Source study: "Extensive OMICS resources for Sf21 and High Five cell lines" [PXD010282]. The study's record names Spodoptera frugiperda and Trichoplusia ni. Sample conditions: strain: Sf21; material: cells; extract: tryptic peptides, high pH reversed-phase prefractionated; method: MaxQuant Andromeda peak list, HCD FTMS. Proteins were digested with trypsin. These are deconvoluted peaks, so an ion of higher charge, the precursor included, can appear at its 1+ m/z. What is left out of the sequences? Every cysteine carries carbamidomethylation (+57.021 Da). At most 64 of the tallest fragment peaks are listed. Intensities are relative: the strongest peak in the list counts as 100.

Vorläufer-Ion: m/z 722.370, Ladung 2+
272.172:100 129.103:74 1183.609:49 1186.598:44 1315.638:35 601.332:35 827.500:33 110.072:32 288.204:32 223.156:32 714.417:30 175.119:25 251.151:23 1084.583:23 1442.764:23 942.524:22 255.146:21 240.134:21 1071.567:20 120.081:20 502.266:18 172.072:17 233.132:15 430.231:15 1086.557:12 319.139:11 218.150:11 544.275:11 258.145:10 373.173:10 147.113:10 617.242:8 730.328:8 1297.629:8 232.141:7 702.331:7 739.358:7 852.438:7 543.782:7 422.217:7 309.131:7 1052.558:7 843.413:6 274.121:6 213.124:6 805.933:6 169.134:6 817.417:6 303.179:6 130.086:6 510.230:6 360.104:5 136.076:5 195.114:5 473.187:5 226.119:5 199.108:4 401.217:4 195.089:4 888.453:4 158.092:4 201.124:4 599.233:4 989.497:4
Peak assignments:
158.092	y1-NH3
175.119	y1
201.124	int VT
240.134	b2-H2O
255.146	y2-NH3
258.145	b2
272.172	y2
360.104	int DED
373.173	b3
401.217	y3
473.187	int DEDL
502.266	y4
599.233	b5-H2O
601.332	y5
617.242	b5
702.331	a6
714.417	y6
730.328	b6
827.500	y7
843.413	b7
942.524	y8
1071.567	y9
1186.598	y10
1297.629	y11-H2O
1315.638	y11
Match: KEDEDLIVTEPR
P(correct): 99%
Mods: none
Theoretical neutral mass: 1442.7253 Da
Intensity explained: 48%
Bonds covered: 11 of 11
Observed mass: 1442.725 Da
Order not shown by the fragments: none